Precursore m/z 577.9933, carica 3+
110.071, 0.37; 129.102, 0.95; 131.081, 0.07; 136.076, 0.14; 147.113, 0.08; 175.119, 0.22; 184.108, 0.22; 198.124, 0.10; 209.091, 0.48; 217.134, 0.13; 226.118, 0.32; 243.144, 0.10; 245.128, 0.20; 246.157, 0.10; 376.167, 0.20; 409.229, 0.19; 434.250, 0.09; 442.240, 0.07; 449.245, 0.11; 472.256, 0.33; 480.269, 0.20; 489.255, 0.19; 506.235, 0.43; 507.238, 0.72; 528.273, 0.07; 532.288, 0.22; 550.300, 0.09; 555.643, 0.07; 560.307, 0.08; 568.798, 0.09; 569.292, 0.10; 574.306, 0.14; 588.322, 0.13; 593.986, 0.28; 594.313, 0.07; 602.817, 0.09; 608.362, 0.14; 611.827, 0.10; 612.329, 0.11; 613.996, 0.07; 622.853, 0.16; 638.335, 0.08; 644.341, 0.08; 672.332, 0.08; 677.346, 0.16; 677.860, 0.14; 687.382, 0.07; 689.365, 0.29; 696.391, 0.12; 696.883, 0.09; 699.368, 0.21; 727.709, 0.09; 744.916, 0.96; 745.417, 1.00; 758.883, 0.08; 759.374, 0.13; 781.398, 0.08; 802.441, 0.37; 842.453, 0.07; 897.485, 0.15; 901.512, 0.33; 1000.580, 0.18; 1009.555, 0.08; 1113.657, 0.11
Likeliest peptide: NKPFMLVVGHKAPHR with an M+1 precursor (90%)
Elemental formula: C79H127N25O17S
Matched intensity: 42%
Backbone bonds with an ion: 12 of 14
Neutral mass: 1730.958 Da (M+1 peak)
Residues the ladder does not order: N1-K2, P13-H14
Matched peaks:
175.119	y1
409.229	y3
480.269	y4
608.362	y5
745.417	y6
802.441	y7
901.512	y8
1000.580	y9
1113.657	y10
622.853	y11²⁺
696.391	y12²⁺
744.916	y13²⁺
243.144	b2
226.118	b2-NH3
376.167	internal-PFM
434.250	internal-HKAP
489.255	internal-PFML
588.322	internal-PFMLV
110.071	H immonium

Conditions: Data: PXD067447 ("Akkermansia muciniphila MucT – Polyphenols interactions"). The sample comes from Akkermansia muciniphila ATCC BAA-835. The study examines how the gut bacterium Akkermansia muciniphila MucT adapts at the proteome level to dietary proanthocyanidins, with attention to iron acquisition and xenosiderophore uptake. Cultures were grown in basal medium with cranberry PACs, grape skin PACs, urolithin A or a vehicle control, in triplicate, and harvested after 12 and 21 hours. Experimental condition: strain: MucT (ATCC BAA-835); material: cells; medium: basal medium; treatment: vehicle control; time: 21 h. Digest: trypsin. MS instrument: Orbitrap Exploris 480 | fragmentation: HCD.